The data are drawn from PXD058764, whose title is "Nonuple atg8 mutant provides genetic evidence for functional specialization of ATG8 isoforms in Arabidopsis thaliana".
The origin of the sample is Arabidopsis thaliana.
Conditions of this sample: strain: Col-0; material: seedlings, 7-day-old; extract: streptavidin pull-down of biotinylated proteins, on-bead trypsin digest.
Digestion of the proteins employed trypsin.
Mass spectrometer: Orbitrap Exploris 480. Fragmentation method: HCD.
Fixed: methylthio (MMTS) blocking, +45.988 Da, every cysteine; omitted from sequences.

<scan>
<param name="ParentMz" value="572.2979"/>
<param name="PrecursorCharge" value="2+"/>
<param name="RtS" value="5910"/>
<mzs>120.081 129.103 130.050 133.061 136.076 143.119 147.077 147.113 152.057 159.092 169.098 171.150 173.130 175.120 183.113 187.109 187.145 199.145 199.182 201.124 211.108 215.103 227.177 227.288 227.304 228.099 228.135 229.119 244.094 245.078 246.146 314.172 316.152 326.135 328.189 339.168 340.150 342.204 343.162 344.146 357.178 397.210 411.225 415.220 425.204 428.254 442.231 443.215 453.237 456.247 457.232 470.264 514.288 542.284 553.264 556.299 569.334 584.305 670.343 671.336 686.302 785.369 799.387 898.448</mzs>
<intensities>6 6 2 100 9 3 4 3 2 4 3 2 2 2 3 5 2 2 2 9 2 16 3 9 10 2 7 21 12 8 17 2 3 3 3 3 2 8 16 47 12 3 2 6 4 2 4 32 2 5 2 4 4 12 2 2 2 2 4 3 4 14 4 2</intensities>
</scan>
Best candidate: VDEVVQDLLN
Estimated confidence: firm
PTMs: none | Theoretical neutral mass: 1142.5819 Da | Explained intensity: 76% | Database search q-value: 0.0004 | Observed mass: 1142.581 Da | Residues whose order the peaks leave open: V1-D2
Ions assigned: 133.061: y1, 344.146: b3, 443.215: b4, 229.119: y2-NH3, 246.146: y2, 343.162: int(VQD), 215.103: b2, 785.369: b7, 357.178: int(QDL), 542.284: b5, 244.094: int(QD), 245.078: int(DE), 342.204: y3-NH3, 228.135: y2-H2O, 415.220: a4, 456.247: y4-H2O, 187.109: a2, 470.264: int(QDLL), 670.343: b6, 442.231: int(VVQD), 425.204: b4-H2O, 514.288: a5, 328.189: int(EVV), 326.135: b3-H2O, 227.177: int(LL), 316.152: a3, 457.232: y4-NH3, 584.305: y5-H2O, 199.145: int(VV), 898.448: b8, 199.182: int(LL-CO), 171.150: int(VV-CO)